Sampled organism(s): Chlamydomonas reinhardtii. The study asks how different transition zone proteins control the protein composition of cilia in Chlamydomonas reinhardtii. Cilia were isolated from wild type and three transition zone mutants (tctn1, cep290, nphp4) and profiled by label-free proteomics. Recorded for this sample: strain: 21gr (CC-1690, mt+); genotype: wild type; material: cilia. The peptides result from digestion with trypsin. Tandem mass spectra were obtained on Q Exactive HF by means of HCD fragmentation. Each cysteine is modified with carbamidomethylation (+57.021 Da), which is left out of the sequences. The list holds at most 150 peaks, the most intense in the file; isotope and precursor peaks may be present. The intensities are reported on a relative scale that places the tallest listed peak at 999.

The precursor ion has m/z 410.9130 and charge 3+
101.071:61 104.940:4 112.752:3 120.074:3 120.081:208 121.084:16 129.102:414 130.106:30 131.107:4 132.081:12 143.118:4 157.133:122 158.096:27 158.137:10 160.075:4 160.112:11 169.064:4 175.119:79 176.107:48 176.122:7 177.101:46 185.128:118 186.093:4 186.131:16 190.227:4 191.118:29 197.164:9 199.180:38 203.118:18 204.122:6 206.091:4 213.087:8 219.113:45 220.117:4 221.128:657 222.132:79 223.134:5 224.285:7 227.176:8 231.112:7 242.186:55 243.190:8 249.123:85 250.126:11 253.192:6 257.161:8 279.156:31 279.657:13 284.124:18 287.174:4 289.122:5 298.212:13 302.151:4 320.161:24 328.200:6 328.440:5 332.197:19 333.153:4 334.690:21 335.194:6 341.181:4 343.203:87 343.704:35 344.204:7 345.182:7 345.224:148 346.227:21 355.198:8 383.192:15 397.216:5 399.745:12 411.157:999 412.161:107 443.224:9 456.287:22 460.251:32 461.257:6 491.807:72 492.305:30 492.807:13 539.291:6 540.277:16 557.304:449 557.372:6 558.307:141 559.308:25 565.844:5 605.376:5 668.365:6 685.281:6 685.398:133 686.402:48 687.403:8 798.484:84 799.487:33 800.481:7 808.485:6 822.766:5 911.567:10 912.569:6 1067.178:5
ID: TFALIKPDAVR
Probability: 0.99
Elemental formula: C57H95N15O15
Monoisotopic mass: 1229.7132 Da
Precursor mass error: +3.2 ppm
Intensity explained: 63%
Protein: Nucleoside diphosphate kinase 6 (CHLRE_16g654300v5, Q69B19)
Protein positions: 7-17
Organism: Chlamydomonas reinhardtii
Residues whose order the peaks leave open: T1-F2, A9-V10
Peak labels: y1 at 175.12, y3 at 345.22, y4 at 460.25, y5 at 557.30, y5^2 at 279.16, y6 at 685.40, y6^2 at 343.20, y7 at 798.48, y7^2 at 399.75, y8 at 911.57, y8^2 at 456.29, y9^2 at 491.81, b2 at 249.12, b3 at 320.16, y2-17 at 257.16, y3-17 at 328.20, y4-17 at 443.22, y5-18 at 539.29, y5-17 at 540.28, y6-17^2 at 334.69, b2-18 at 231.11, b3-18 at 302.15, a2 at 221.13, internal AL-28 at 157.13, internal AL at 185.13, internal FA-28 at 191.12, internal LI-28 at 199.18, internal PD at 213.09, internal FA at 219.11, internal LI at 227.18, internal IK at 242.19, internal PDA at 284.12, internal ALI at 298.21, internal FAL at 332.20, internal KPD at 341.18, internal PDAV at 383.19, immonium F at 120.08, immonium F+i at 121.08, internal AL-28+i at 158.14, y1+i at 176.12, internal AL+i at 186.13, internal FA+i at 220.12, a2+i at 222.13, a2+2i at 223.13, internal IK+i at 243.19, b2+i at 250.13, y5^2+i at 279.66, y6-17^2+i at 335.19, y6^2+i at 343.70, y6^2+2i at 344.20, y3+i at 346.23, y4+i at 461.26, y9^2+i at 492.31, y9^2+2i at 492.81, y5+i at 558.31, y5+2i at 559.31, y6+i at 686.40, y6+2i at 687.40, y7+i at 799.49, y8+i at 912.57